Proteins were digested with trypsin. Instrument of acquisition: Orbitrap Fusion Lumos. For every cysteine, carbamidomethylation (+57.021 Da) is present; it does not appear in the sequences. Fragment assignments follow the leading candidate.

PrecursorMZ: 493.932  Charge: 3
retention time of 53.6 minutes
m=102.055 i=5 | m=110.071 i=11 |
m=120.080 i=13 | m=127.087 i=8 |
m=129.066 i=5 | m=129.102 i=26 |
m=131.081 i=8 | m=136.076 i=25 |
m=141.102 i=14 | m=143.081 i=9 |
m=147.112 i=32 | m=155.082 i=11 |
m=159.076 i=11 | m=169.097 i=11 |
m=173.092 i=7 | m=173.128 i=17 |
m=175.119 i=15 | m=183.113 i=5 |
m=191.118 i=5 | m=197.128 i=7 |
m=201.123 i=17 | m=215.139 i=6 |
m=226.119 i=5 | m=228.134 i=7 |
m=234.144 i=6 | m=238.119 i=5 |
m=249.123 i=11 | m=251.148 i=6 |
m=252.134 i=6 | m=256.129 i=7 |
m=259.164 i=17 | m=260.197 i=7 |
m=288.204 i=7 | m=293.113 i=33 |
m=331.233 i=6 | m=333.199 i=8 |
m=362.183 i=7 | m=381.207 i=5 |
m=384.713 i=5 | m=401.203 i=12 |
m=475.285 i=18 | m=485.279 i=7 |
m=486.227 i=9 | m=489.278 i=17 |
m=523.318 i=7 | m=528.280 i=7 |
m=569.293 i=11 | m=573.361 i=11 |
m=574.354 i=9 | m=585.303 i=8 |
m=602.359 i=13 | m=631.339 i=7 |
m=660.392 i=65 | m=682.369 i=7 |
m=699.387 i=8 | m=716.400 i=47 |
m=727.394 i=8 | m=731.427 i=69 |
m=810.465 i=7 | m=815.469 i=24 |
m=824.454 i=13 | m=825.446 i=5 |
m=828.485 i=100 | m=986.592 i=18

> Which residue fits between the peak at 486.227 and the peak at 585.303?
The residue matching the gap of 99.076 is valine (V), residue mass 99.068.

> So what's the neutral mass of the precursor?
1478.774 Da; that is (m/z − 1.00728) times 3.

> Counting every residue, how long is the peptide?
14 residues in total.

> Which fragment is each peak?
ion	m/z
y_1 +K	147.112
y_2 +S	234.144
y_5 +GAL	475.285
y_6 +V	574.354
y_8 +YS	824.454
b_4	486.227
b_5 +V	585.303
y_1-H2O	129.102
y_4-NH3++	201.123
y_10-NH3++	489.278
b_2-NH3	226.119
b_7-H2O++	401.203
Y immonium	136.076

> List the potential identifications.
NKDQVAYSVGALSK (confidence 99%)
Likely co-fragmented peptide: TGPASLEAIK [z=2] - b_2 159.076, b_3 256.129, y_2 260.197, y_3 331.233, y_5 573.361, y_6 660.392, y_7 731.427, y_8 828.485